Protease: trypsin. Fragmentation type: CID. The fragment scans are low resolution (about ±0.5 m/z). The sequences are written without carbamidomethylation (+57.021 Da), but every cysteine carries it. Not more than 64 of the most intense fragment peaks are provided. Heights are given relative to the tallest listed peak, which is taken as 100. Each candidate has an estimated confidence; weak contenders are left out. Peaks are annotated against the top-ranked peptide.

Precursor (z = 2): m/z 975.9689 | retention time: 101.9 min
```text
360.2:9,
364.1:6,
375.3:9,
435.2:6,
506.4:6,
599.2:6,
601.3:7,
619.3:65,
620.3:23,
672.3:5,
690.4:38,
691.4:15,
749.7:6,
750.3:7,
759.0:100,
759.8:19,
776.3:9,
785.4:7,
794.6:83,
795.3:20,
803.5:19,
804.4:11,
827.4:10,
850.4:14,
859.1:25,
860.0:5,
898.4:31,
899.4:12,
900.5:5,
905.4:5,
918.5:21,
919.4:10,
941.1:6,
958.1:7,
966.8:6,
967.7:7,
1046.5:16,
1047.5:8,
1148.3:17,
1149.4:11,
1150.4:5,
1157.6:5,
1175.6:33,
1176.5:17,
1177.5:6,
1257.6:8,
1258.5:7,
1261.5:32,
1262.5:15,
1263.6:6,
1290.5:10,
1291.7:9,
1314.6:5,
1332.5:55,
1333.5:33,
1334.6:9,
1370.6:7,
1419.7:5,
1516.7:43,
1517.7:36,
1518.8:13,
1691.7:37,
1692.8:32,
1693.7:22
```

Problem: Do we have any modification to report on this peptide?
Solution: No modification to report.

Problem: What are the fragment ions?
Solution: b3 364.1 | y3 375.3 | b4 435.2 | y5-18 601.3 | y5 619.3 | y5 isotope 620.3 | y6-18 672.3 | y6 690.4 | y6 isotope 691.4 | y13^2+ 759.0 | b7 776.3 | y7-18 785.4 | y14^2+ 794.6 | y7 803.5 | y7 isotope 804.4 | y15^2+ 859.1 | b8 905.4 | y8 918.5 | y8 isotope 919.4 | parent-18^2+ 966.8 | y9 1046.5 | y9 isotope 1047.5 | b10 1148.3 | b10 isotope 1149.4 | y10-18 1157.6 | y10 1175.6 | y10 isotope 1176.5 | b11 1261.5 | b11 isotope 1262.5 | y11 1290.5 | y11 isotope 1291.7 | b12-18 1314.6 | b12 1332.5 | b12 isotope 1333.5 | y12 1419.7 | y13 1516.7 | y13 isotope 1517.7 | b15 1691.7 | b15 isotope 1692.8

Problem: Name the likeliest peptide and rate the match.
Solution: SFEAPEDEKDIAPFDLK
Assignment confidence: very high, 99%

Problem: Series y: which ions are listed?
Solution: y3, y5, y6, y7, y8, y9, y10, y11, y12, y13, y14 and y15.

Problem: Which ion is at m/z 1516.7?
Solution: m/z 1516.7 = y13; the last 13 residues (PEDEKDIAPFDLK), charge 1+.

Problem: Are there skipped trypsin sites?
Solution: Count: 1. Location: after K9.

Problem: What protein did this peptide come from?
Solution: ATP synthase subunit b (A0A8W8J0D1), residues 138 to 154; the same sequence is also encoded elsewhere (other genes: 7).